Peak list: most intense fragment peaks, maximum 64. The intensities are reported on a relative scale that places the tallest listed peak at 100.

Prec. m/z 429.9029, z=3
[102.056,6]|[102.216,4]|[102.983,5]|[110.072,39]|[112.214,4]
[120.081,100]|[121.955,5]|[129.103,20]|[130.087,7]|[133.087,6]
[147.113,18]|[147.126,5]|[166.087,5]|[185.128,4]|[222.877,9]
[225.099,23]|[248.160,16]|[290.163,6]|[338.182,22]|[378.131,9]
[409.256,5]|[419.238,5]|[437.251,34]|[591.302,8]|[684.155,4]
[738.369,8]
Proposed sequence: HSLVIFDDLTK
Probability: 0.99
Mods: none
Formula: C59H94N14O18
Calculated monoisotopic mass: 1286.6871 Da
Matched intensity: 83%
Backbone bonds with an ion: 7 of 10
Organism: Sordaria macrospora
Measured neutral mass: 1286.687 Da
Order not fixed by the main ion series: H1-S2, D7-L9
What each peak is:
[102.056,6] "?"|[102.216,4] "?"|[102.983,5] "?"|[110.072,39] "immonium H"|[112.214,4] "?"
[120.081,100] "immonium F"|[121.955,5] "?"|[129.103,20] "y1-H2O"|[130.087,7] "y1-NH3"|[133.087,6] "?"
[147.113,18] "y1"|[147.126,5] "?"|[166.087,5] "?"|[185.128,4] "?"|[222.877,9] "?"
[225.099,23] "b2"|[248.160,16] "y2"|[290.163,6] "?"|[338.182,22] "b3"|[378.131,9] "internal FDD"
[409.256,5] "a4"|[419.238,5] "b4-H2O"|[437.251,34] "b4"|[591.302,8] "y5"|[684.155,4] "?"
[738.369,8] "y6"

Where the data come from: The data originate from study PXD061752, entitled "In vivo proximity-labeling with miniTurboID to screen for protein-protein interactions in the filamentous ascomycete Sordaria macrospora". Sample from Sordaria macrospora. Mycelium grown 3 days in BMM, biotin pulse; lysis, Strep-Tactin affinity capture of biotinylated proteins, SDS-PAGE, in-gel trypsin digestion, C18 StageTips; nanoLC C18 on Q Exactive HF, data-dependent top10 HCD; MaxQuant LFQ. Recorded for this sample: material: mycelium, biotin affinity-enriched proteins; medium: Biomalt maize medium. The protease here was trypsin. Instrument of acquisition: Q Exactive HF. These are deconvoluted peaks, so an ion of higher charge, the precursor included, can appear at its 1+ m/z.